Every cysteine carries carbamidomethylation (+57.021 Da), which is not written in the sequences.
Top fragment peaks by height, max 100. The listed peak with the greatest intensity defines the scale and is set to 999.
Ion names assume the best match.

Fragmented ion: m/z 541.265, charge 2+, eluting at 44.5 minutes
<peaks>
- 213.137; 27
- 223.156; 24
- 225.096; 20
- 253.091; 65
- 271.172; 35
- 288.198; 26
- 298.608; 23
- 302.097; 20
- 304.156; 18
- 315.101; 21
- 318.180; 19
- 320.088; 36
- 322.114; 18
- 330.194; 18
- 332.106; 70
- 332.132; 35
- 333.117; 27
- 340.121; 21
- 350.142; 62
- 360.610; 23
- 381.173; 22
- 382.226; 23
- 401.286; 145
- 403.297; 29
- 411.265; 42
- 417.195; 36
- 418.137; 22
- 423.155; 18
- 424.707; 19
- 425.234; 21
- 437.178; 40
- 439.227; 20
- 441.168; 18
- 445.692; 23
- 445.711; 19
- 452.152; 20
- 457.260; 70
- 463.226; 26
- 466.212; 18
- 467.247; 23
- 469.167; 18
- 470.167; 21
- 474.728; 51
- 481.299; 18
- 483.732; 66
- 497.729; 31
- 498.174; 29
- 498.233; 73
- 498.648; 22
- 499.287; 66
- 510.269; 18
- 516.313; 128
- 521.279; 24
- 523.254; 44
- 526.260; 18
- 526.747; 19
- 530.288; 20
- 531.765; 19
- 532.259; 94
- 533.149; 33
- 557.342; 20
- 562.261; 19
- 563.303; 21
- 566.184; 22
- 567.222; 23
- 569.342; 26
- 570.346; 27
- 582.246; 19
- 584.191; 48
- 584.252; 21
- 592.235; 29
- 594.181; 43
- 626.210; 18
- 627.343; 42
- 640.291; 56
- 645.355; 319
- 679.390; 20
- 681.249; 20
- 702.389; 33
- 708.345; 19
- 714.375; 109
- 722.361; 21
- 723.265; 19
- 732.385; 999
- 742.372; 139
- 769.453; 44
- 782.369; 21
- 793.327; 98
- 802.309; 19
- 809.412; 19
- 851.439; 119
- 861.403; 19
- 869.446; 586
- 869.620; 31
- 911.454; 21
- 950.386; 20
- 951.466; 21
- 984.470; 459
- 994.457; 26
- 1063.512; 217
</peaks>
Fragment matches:
y(2) +IR	288.198
y(3) +L	401.286
y(5) +DE	645.355
y(6) +S	732.385
b(2) +DH	253.091
b(3) +P	350.142
b(4) +S	437.178
b(6) +DE	681.249
y(2)-NH3	271.172
y(5)-H2O	627.343
y(6)-H2O	714.375
b(3)-H2O	332.132
a(2)	225.096
parent-H2O²⁺	532.259
int. SDE	332.106
Top hit: DHPSDELIR
Match probability: 55%
Next best: DHPSEDLIR - 35%

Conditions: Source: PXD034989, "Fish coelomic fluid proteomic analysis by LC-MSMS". Whole fluids stacked on NuPAGE gel and in-gel trypsin digested; HPLC fractions digested in solution. nanoLC on Aurora C18 column with 120 min (fluids) or 40 min (fractions) gradient, timsTOF Pro PASEF DDA. The peptides result from digestion with trypsin. Spectra from timsTOF Pro.